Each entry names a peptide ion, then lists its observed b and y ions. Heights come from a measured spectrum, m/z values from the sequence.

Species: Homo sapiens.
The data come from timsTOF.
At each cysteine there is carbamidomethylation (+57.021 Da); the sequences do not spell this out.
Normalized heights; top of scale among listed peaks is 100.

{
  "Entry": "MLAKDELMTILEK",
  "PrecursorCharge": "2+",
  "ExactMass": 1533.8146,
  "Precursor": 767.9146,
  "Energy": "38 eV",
  "MZ": [1290.697, 1146.590, 1091.565, 1033.506, 932.458, 847.496, 801.417, 734.412, 688.333, 603.371, 559.291, 502.324, 444.264, 389.239],
  "ab": [64, 30, 58, 37, 39, 39, 26, 60, 51, 60, 46, 21, 85, 100],
  "annotation": ["y11", "b10", "y9", "b9", "b8", "y7", "b7", "y6", "b6", "y5", "b5", "y4", "b4", "y3"]
}

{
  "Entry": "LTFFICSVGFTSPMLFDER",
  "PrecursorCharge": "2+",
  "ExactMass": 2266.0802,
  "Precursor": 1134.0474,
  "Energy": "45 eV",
  "MZ": [1588.754, 1299.604, 1242.582, 1172.581, 994.466, 968.491, 907.434, 782.391, 622.360, 509.276, 419.188],
  "ab": [52, 35, 25, 25, 30, 72, 30, 52, 42, 43, 100],
  "annotation": ["b14", "y11", "y10", "b10", "y8", "b8", "y7", "b6", "b5", "b4", "y3"]
}

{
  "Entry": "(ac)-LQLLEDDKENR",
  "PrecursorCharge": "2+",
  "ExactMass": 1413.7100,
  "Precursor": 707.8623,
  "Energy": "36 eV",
  "MZ": [1259.623, 1131.564, 1126.563, 1018.480, 997.520, 905.396, 869.425, 776.353, 661.326, 546.299, 510.329, 418.204, 397.245, 289.162, 284.160],
  "ab": [12, 72, 8, 33, 16, 38, 20, 21, 18, 32, 41, 21, 46, 47, 100],
  "annotation": ["y10", "y9", "b9", "y8", "b8", "y7", "b7", "y6", "y5", "y4", "b4", "y3", "b3", "y2", "b2"]
}

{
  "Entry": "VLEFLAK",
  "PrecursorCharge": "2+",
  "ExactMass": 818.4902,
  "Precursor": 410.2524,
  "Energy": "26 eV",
  "MZ": [720.429, 607.345, 478.302, 331.234, 218.150],
  "ab": [73, 100, 25, 21, 54],
  "annotation": ["y6", "y5", "y4", "y3", "y2"]
}

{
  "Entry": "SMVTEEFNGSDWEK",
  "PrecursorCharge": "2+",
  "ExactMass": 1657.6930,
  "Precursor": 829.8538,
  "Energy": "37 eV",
  "MZ": [1440.628, 1341.559, 1240.512, 1197.473, 1111.469, 1082.446, 995.414, 982.427, 938.392, 835.358, 824.349, 721.315, 677.281, 577.262, 548.238, 462.235, 419.196, 318.148, 276.155, 219.080],
  "ab": [30, 92, 44, 67, 46, 41, 60, 42, 25, 77, 55, 71, 100, 16, 97, 64, 78, 87, 71, 69],
  "annotation": ["y12", "y11", "y10", "b11", "y9", "b10", "b9", "y8", "b8", "y7", "b7", "y6", "b6", "y4", "b5", "y3", "b4", "b3", "y2", "b2"]
}

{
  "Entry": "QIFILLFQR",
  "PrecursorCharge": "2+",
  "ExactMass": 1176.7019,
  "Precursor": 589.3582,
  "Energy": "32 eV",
  "MZ": [1049.651, 936.567, 875.539, 789.498, 728.471, 676.414, 615.386, 563.330, 502.302, 450.246, 389.218, 303.178, 242.150],
  "ab": [6, 75, 6, 39, 5, 100, 6, 48, 7, 23, 12, 16, 7],
  "annotation": ["y8", "y7", "b7", "y6", "b6", "y5", "b5", "y4", "b4", "y3", "b3", "y2", "b2"]
}

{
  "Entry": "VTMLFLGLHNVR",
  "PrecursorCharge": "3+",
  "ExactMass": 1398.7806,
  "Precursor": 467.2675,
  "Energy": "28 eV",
  "MZ": [1068.631, 955.547, 808.479, 695.395, 650.863, 638.373, 600.340, 534.819, 525.289, 478.277, 404.743, 388.230, 348.201, 274.187],
  "ab": [41, 66, 33, 92, 92, 71, 100, 64, 41, 63, 92, 59, 85, 60],
  "annotation": ["y9", "y8", "y7", "y6", "y11 2+", "y5", "y10 2+", "y9 2+", "y4", "y8 2+", "y7 2+", "y3", "y6 2+", "y2"]
}

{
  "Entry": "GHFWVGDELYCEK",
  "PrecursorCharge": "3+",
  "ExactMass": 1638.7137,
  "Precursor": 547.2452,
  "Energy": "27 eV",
  "MZ": [1013.424, 956.403, 928.395, 841.376, 799.352, 712.333, 684.325, 627.304, 599.249, 528.235, 436.186, 356.670, 342.156, 276.155],
  "ab": [32, 59, 47, 40, 22, 90, 91, 38, 100, 79, 52, 87, 56, 32],
  "annotation": ["y8", "y7", "b8", "y6", "b7", "y5", "b6", "b5", "y4", "b4", "y3", "y5 2+", "b3", "y2"]
}

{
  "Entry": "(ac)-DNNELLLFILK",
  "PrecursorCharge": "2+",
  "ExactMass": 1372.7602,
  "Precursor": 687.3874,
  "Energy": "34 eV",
  "MZ": [1102.687, 988.644, 859.602, 854.425, 746.517, 741.341, 633.433, 628.257, 520.349, 515.173, 373.281, 272.088],
  "ab": [53, 48, 61, 61, 89, 100, 44, 79, 66, 52, 72, 48],
  "annotation": ["y9", "y8", "y7", "b7", "y6", "b6", "y5", "b5", "y4", "b4", "y3", "b2"]
}

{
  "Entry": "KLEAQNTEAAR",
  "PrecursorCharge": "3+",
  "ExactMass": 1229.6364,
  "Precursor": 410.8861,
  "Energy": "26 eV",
  "MZ": [785.415, 684.367, 661.326, 570.325, 547.283, 446.236, 442.266, 371.229, 342.687, 317.193],
  "ab": [33, 70, 51, 45, 39, 74, 40, 57, 100, 81],
  "annotation": ["b7", "b6", "y6", "b5", "y5", "y4", "b4", "b3", "b6 2+", "y3"]
}